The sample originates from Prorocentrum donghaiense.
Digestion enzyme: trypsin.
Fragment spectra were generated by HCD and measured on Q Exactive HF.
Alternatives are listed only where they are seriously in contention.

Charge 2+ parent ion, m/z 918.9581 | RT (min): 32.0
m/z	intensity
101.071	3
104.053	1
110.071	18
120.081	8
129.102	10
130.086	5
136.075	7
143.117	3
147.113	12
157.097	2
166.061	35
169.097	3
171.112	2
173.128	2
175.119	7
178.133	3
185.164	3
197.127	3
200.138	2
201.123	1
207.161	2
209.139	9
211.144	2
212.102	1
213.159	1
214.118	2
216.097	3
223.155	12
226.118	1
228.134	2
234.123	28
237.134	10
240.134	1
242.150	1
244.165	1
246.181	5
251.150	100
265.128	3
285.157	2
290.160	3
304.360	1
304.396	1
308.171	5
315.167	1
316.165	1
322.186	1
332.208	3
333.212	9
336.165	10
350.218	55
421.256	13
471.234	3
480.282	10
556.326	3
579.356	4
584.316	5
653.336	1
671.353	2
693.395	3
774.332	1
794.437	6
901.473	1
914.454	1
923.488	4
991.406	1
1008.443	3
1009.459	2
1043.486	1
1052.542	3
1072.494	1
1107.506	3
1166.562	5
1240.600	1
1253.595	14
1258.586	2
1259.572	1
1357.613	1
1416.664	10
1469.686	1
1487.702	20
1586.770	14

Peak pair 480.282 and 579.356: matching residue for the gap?
Observed 99.074, residue mass 99.068, matched to valine (V).

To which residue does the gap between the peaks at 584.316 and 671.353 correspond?
Difference 87.037, in line with serine (S) (residue mass 87.032).

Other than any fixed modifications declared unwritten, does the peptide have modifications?
No reportable modification.

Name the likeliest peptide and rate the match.
IHVAYSNEETNVFSVK (prob. 0.99)

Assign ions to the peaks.
imm H (110.071), imm F (120.081), y1-H2O (129.102), y1-NH3 (130.086), imm Y (136.075), int(VA-CO) (143.117), y1 (147.113), int(VA) (171.112), int(HV-CO) (209.139), int(NV) (214.118), int(TN) (216.097), a2 (223.155), int(HV) (237.134), y2 (246.181), b2 (251.150), int(HVA) (308.171), int(TNV) (315.167), b3-H2O (332.208), y3 (333.212), b3 (350.218), b4 (421.256), int(HVAY) (471.234), y4 (480.282), a5 (556.326), y5 (579.356), b5 (584.316), b6-H2O (653.336), b6 (671.353), y6 (693.395), y7 (794.437), b8 (914.454), y8 (923.488), b9 (1043.486), y9 (1052.542), y10 (1166.562), y11 (1253.595), b11 (1258.586), b12 (1357.613), y12 (1416.664), y13-H2O (1469.686), y13 (1487.702), y14 (1586.770)

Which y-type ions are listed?
y1, y2, y3, y4, y5, y6, y7, y8, y9, y10, y11, y12, y13 and y14.

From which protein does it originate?
Cystatin domain-containing protein (PCOR1329_LOCUS67527, A0ABN9WLL3, Prorocentrum cordatum), residues 224 to 239.

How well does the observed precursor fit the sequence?
Since the calculated m/z is 918.9600, the error works out to -2.0 ppm.